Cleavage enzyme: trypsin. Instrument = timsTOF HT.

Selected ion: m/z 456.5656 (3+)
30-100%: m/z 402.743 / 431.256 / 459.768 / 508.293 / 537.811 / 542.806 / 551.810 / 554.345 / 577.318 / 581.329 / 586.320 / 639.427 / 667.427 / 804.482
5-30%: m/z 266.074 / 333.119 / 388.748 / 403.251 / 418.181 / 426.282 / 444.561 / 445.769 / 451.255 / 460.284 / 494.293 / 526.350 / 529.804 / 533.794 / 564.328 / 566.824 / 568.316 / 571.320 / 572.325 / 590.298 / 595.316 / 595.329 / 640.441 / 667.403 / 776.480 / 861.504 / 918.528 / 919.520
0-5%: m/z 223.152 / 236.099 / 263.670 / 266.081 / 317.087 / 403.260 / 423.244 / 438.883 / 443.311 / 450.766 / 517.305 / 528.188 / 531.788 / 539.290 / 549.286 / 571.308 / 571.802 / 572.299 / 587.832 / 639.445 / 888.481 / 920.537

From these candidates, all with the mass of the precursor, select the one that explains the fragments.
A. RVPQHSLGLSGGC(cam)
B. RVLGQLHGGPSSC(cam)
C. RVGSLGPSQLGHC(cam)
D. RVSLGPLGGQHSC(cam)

RVLGQLHGGPSSC(cam), choice B.

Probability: 99%
Interpreted peaks: 266.081 y2, 402.743 b7²⁺, 426.282 b4, 431.256 b8²⁺, 450.766 b9-H2O²⁺, 451.255 b9-NH3²⁺, 459.768 b9²⁺, 508.293 b10²⁺, 526.350 a5, 542.806 b11-H2O²⁺, 551.810 b11²⁺, 554.345 b5, 586.320 b12-H2O²⁺, 595.329 b12²⁺, 639.427 a6, 667.427 b6, 804.482 b7, 861.504 b8, 918.528 b9